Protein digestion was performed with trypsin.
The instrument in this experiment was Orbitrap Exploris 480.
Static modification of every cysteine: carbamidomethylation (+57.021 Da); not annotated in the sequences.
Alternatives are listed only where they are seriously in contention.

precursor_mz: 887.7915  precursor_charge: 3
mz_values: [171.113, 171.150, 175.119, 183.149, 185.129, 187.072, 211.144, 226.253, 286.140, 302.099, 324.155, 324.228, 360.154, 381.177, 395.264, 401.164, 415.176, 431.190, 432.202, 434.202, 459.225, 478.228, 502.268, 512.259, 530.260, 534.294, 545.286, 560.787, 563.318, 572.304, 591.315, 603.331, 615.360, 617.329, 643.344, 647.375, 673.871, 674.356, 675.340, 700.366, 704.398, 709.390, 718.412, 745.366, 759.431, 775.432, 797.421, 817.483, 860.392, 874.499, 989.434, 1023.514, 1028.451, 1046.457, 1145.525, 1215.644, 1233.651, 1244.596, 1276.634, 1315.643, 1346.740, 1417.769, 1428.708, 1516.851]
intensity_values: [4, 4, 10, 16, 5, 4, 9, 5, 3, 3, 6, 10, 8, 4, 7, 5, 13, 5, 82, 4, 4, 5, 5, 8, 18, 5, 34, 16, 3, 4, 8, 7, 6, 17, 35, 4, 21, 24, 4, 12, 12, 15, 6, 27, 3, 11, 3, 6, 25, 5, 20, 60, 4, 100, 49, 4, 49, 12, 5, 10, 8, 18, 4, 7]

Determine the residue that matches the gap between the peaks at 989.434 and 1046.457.
Here the gap is 57.023, a match for glycine (G) with its residue mass of 57.021.

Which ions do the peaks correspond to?
  171.113 int(IG)
  175.119 y1
  183.149 int(PI-CO)
  185.129 int(LA)
  187.072 int(GE)
  211.144 int(PI)
  286.140 int(VGE)
  302.099 int(GED)
  324.155 int(PPE)
  324.228 int(PIL)
  360.154 int(PFD)
  381.177 int(GPPE)
  395.264 int(PILA)
  401.164 int(VGED)
  415.176 y3-NH3
  431.190 b4
  432.202 y3
  459.225 int(PFDV)
  502.268 a5
  530.260 b5
  534.294 int(PPEPI)
  545.286 y4
  572.304 int(PFDVI)
  643.344 b6
  647.375 int(PPEPIL)
  700.366 b7
  745.366 y6
  797.421 b8
  860.392 y7
  989.434 y8
  1023.514 b10
  1028.451 y9-H2O
  1046.457 y9
  1145.525 y10
  1215.644 b12-H2O
  1233.651 b12
  1244.596 y11
  1315.643 y12
  1346.740 b13
  1417.769 b14
  1428.708 y13
  1516.851 b15

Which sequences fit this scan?
APFDVIGPPEPILAVVGEDAELPCR
Confidence in the match: strong
Other candidates: n/a

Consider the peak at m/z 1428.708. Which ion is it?
m/z 1428.708 is assigned as y13, that is, the last 13 residues (LAVVGEDAELPCR), charge 1+.

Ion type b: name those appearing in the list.
b4, b5, b6, b7, b8, b10, b12, b13, b14 and b15.

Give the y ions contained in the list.
y1, y3, y4, y6, y7, y8, y9, y10, y11, y12 and y13.

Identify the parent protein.
Butyrophilin subfamily 1 member A1 (BTN1A1, Q13410), residues 27 to 51.